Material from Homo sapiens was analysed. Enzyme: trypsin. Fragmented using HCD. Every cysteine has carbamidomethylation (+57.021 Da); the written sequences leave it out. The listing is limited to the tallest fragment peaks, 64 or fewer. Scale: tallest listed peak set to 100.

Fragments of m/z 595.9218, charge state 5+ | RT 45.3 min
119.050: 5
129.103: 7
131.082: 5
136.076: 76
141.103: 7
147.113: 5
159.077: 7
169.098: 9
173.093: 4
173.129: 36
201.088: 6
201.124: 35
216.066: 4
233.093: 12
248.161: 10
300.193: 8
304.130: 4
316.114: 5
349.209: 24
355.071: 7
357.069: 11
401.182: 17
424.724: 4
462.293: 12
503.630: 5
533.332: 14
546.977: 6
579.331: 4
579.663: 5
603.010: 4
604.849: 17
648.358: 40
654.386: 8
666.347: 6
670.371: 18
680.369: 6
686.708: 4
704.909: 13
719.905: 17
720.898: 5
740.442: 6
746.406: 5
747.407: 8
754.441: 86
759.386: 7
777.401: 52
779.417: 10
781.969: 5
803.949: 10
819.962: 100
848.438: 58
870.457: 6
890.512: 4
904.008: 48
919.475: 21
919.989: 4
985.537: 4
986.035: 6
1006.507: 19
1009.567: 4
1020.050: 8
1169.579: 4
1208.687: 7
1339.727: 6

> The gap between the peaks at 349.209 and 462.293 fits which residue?
A residue mass of 113.084, that of leucine or isoleucine (L/I), matches the observed gap of 113.084.

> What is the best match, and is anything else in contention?
TVVPVTKHRGYLGVMPAYSAAEDALTTK, probability 99%

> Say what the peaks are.
| m/z | ion |
|---|---|
| 819.962 | b15 2+ |
| 754.441 | b14 2+ |
| 136.076 | imm(Y) |
| 848.438 | y8 |
| 777.401 | y7 |
| 904.008 | b17 2+ |
| 648.358 | y6 |
| 173.129 | a2 |
| 201.124 | b2 |
| 349.209 | y3 |
| 919.475 | y9 |
| 1006.507 | y10 |
| 533.332 | y5 |
| 704.909 | b13 2+ |
| 462.293 | y4 |
| 248.161 | y2 |
| 169.098 | internal PA |
| 1020.050 | b19-H2O 2+ |
| 300.193 | b3 |
| 759.386 | y7-H2O |
| 141.103 | internal PA-CO |
| 129.103 | y1-H2O |
| 159.077 | internal SA |
| 546.977 | b15 3+ |
| 986.035 | b18 2+ iso1 |
| 201.088 | internal AE |
| 147.113 | y1 |
| 579.663 | b16 3+ iso1 |
| 131.082 | internal SA-CO |
| 316.114 | internal AED |
| 1169.579 | y11 |
| 173.093 | internal AE-CO |
| 985.537 | b18 2+ |
| 424.724 | y8 2+ |
| 579.331 | b16 3+ |
| 603.010 | b17 3+ |

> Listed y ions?
y1, y2, y3, y4, y5, y6, y7, y8, y9, y10 and y11.

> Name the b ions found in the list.
b2, b3, b13, b14, b15, b16, b17 and b18.